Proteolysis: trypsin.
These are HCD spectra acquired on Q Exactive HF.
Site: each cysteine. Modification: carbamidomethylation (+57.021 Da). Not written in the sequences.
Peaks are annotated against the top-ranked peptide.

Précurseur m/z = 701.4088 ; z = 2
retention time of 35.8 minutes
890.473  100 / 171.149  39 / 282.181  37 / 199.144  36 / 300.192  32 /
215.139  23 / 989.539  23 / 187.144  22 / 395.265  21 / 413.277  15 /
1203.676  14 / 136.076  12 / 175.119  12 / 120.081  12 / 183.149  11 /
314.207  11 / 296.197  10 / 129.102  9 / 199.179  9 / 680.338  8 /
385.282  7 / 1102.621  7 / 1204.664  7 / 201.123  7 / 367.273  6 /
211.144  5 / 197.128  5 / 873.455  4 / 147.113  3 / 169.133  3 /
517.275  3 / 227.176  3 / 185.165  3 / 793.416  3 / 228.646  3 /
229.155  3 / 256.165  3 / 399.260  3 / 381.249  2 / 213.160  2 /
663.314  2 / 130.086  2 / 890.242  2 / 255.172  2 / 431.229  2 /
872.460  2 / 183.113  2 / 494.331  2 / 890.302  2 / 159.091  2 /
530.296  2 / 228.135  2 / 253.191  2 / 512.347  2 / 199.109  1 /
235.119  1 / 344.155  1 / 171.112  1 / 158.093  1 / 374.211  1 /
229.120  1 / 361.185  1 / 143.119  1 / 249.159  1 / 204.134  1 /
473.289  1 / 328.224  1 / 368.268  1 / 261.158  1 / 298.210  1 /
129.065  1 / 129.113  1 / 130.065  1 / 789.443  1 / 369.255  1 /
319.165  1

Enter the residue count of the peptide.
It has 13 residues.

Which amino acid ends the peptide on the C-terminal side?
Arginine (R)

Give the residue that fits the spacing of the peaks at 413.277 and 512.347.
It works out to 99.070, which fits valine (V) (residue mass 99.068).

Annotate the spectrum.
mz,ion
175.119,y1 +R
361.185,y3 +GE
517.275,y5 +GV
680.338,y6 +Y
793.416,y7 +I
890.473,y8 +P
989.539,y9 +V
1102.621,y10 +I
1203.676,y11 +T
199.144,b2 +VV
300.192,b3 +T
413.277,b4 +I
512.347,b5 +V
158.093,y1-NH3
344.155,y3-NH3
663.314,y6-NH3
872.460,y8-H2O
873.455,y8-NH3
282.181,b3-H2O
395.265,b4-H2O
494.331,b5-H2O
171.149,a2
385.282,a4
169.133,int. VP-CO
183.113,int. VT-H2O
183.149,int. PI-CO
185.165,int. IV-CO
187.144,int. TI-CO
197.128,int. VP
201.123,int. VT
211.144,int. PI
213.160,int. IV
215.139,int. TI
296.197,int. VTI-H2O
314.207,int. VTI
431.229,int. PIYG
530.296,int. PIYGV
129.113,imm. R
136.076,imm. Y

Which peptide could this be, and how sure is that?
VVTIVPIYGVGER (99%)

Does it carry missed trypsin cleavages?
The peptide contains none.

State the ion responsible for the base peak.
m/z 890.473 represents y8, namely the last 8 residues (PIYGVGER), charge 1+.